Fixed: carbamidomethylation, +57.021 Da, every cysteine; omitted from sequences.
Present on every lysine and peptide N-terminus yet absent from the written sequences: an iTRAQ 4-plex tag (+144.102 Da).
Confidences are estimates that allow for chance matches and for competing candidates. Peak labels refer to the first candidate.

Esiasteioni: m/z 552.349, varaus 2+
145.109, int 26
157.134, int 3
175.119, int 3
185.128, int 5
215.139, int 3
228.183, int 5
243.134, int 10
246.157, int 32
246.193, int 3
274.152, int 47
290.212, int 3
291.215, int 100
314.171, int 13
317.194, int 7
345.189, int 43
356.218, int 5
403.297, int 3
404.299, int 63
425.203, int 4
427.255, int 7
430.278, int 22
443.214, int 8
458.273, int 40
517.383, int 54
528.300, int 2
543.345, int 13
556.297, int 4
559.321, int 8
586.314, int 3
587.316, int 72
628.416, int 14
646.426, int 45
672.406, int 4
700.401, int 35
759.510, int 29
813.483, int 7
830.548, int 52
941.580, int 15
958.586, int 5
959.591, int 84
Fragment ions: 291.215: y1+; 587.316: b4+; 404.299: y2+; 517.383: y3+; 830.548: y6+; 274.152: b1+; 646.426: y4+; 345.189: b2+; 458.273: b3+; 700.401: b5+; 246.157: a1+; 759.510: y5+; 145.109: tag ion; 430.278: a3+; 628.416: y4-H2O+; 543.345: prec-H2O++; 314.171: int. ALE; 243.134: int. LE; 559.321: a4+; 317.194: a2+; 813.483: b6+; 427.255: int. ALEL; 185.128: int. AL; 356.218: int. LEL; 672.406: a5+; 215.139: int. LE-CO; 157.134: int. AL-CO
Best candidate: EALELLK - 35% / EALELIK - 35% / EAIEILK - 15% / EAIELIK - 15%
Precursor neutral mass: 1102.683 Da

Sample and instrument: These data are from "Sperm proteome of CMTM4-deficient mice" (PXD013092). Species sampled: Mus musculus. Recorded for this sample: material: sperm; itraq mix: Cmtm4 knockout and wild type. For digestion, trypsin was used. Spectrometer: Q Exactive.